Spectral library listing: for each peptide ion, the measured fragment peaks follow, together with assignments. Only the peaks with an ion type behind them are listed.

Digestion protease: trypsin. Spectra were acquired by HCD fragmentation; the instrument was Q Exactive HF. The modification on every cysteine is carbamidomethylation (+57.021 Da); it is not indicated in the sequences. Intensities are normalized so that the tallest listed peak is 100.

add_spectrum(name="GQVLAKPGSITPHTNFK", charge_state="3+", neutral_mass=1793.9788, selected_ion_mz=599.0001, x=[110.072,120.081,129.103,147.114,155.082,158.093,169.061,185.164,186.088,200.140,213.160,235.120,242.114,268.131,284.198,285.157,294.182,313.224,323.670,355.198,372.195,398.238,408.224,456.243,469.279,509.271,590.809,646.330,663.862,699.374,725.369,743.383,755.923,805.466,844.432,957.517,1044.534,1101.567,1180.614,1198.624], abundance=[4,3,51,7,4,4,43,8,100,35,10,7,5,3,4,23,5,4,7,4,15,3,6,5,3,15,8,13,11,4,6,53,6,5,15,4,5,9,8,56], assignment=["H immonium","F immonium","y1-H2O","y1","internal PG","a2","b2-NH3","internal VL-CO","b2","internal AK","internal VL","internal PH","internal PGS","b3-NH3","internal VLA","b3","y2","internal LAK","y5^2+","internal PGSI","y6^2+","b4","y3","internal PGSIT","b5","y4","y11-H2O^2+","y5","y12^2+","y13^2+","y6-H2O","y6","y14^2+","y15^2+","y7","y8","y9","y10","y11-H2O","y11"])
Probability correct: 99%

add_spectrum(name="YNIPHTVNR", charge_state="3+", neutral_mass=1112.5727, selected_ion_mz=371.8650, x=[110.072,112.088,136.076,158.093,175.119,207.126,235.119,272.136,278.114,289.163,304.668,313.672,353.192,362.200,388.230,467.249,471.269,489.278,608.324,609.317,626.332,706.372,723.388], abundance=[16,5,100,12,29,5,24,6,9,9,17,27,20,37,10,4,5,45,6,4,23,5,49], assignment=["H immonium","R-NH3 immonium","Y immonium","y1-NH3","y1","internal PH-CO","internal PH","y2-NH3","b2","y2","y5-H2O^2+","y5^2+","y6-H2O^2+","y6^2+","y3","y8-NH3^2+","y4-H2O","y4","y5-H2O","y5-NH3","y5","y6-NH3","y6"])
Probability correct: 99%

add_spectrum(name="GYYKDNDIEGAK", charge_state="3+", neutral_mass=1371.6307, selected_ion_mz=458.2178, x=[129.103,130.087,136.076,147.114,159.076,187.072,193.098,200.141,201.123,215.140,218.150,221.093,243.136,275.172,292.166,345.103,386.205,404.215,407.193,473.201,486.238,486.735,495.249,517.297,568.270,568.773,576.781,614.311,627.279,632.324,741.315,746.367,839.325,843.384,844.368,856.345,861.394,972.461,989.492], abundance=[40,7,64,15,2,2,100,4,4,4,8,6,3,23,8,4,14,23,3,5,2,4,16,10,2,2,11,2,2,3,2,7,2,3,4,11,34,2,4], assignment=["y1-H2O","y1-NH3","Y immonium","y1","internal EG-CO","internal EG","a2","y2-H2O","y2-NH3","internal IE-CO","y2","b2","internal IE","y3","internal YK","internal DND","y4-H2O","y4","internal YKD","internal KDND","y9-H2O^2+","y9-NH3^2+","y9^2+","y5","y10-NH3^2+","y10-NH3^2+ isotope","y10^2+","y6-H2O","b5","y6","b6","y7","b7-NH3","y8-H2O","y8-NH3","b7","y8","y9-NH3","y9"])
Probability correct: 99%

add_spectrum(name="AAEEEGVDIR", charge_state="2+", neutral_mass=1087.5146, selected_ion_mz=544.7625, x=[115.087,143.082,158.092,173.092,175.119,201.088,231.100,241.083,244.132,259.092,271.179,272.125,288.204,328.190,330.128,388.137,401.165,403.231,502.299,559.320,670.356,688.363,799.397,817.405,928.437,946.447,1017.491], abundance=[36,36,5,11,31,17,6,19,4,14,4,18,100,6,5,4,6,30,6,62,12,53,15,53,10,39,5], assignment=["a2","b2","y1-NH3","internal AE-CO","y1","internal AE","internal EE-CO","internal EE-H2O","a3","internal EE","y2-NH3","b3","y2","internal VDI","internal AEE","internal EEE","b4","y3","y4","y5","y6-H2O","y6","y7-H2O","y7","y8-H2O","y8","y9"])
Probability correct: 99%

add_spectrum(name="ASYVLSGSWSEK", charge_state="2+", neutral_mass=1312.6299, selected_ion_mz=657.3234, x=[129.103,130.087,136.077,147.113,159.076,159.092,183.114,201.125,258.147,304.130,322.142,363.191,421.209,549.272,636.298,693.320,780.350,875.427,893.437,975.485,992.499], abundance=[64,13,100,36,28,11,9,11,11,51,19,20,6,6,7,24,58,8,63,9,25], assignment=["y1-H2O","y1-NH3","Y immonium","y1","b2","W immonium","internal LS-H2O","internal LS","y2-H2O","b3-H2O","b3","y3","b4","y4","y5","y6","y7","y8-H2O","y8","y9-NH3","y9"])
Probability correct: 99%